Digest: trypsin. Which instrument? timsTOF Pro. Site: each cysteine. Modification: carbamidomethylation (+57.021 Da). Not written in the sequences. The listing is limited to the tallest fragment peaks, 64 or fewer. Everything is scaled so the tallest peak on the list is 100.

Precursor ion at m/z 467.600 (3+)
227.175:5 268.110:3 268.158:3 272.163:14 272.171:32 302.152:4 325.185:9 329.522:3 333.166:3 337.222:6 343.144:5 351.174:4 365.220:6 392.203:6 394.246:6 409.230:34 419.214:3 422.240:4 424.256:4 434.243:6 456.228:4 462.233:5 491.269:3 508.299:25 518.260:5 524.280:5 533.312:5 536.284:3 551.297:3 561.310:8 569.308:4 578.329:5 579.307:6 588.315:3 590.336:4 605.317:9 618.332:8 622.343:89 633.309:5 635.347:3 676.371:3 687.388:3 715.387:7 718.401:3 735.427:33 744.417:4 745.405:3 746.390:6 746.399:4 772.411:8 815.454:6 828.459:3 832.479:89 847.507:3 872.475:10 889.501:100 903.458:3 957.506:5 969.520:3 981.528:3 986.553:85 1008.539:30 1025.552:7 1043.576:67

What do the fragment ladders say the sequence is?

The precursor ion at m/z 467.600 carries charge 3+, so its neutral mass is 1399.778 Da.

y ladder (C-terminus first), start = water + proton (19.018):
y2 272.171: +253.153 = a mass that would fit P + R
y3 409.230: +137.059 = H
y4 508.299: +99.069 = V
y5 622.343: +114.044 = N
y6 735.427: +113.084 = L/I
y7 832.479: +97.052 = P
y8 889.501: +57.022 = G
y9 986.553: +97.052 = P
y10 1043.576: +57.023 = G
Between the last y ion and the whole peptide (MH+): 357.21 = a gap that this step does not resolve

In the b series, reading runs from the N-terminus and begins at a proton (1.007):
b2 227.175: +226.168 = tentatively L/I + L/I
b 569.308: +342.133 = a gap that this step does not resolve

Across the two ladders, b 227.175 to the complement of y 1043.576: 131.04 = M

Together the steps give [gap 226.168]MGPGPLNVH[gap 253.153], with each open stretch written as its mass. L stands for leucine or isoleucine, which have the same mass.

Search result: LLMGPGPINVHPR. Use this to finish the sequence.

LL accounts for the 226.168 gap (calc. 226.168).
PR accounts for the 253.153 gap (calc. 253.154).
The peptide's calculated mass is 1399.776 Da.

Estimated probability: 0.99
Ions assigned:
b_2	227.175
y_2	272.171
int(LMG)	302.152
int(PIN)	325.185
int(MGPG)	343.144
int(PGPI)	365.220
y_3-NH3	392.203
y_3	409.230
int(PINV)	424.256
y_4-NH3	491.269
y_4	508.299
b_6-H2O	551.297
int(PINVH)	561.310
b_6	569.308
int(PGPINV)	578.329
y_5-NH3	605.317
y_5	622.343
y_6-NH3	718.401
y_6	735.427
y_7-NH3	815.454
y_7	832.479
y_8-NH3	872.475
y_8	889.501
y_9-NH3	969.520
y_9	986.553
y_10	1043.576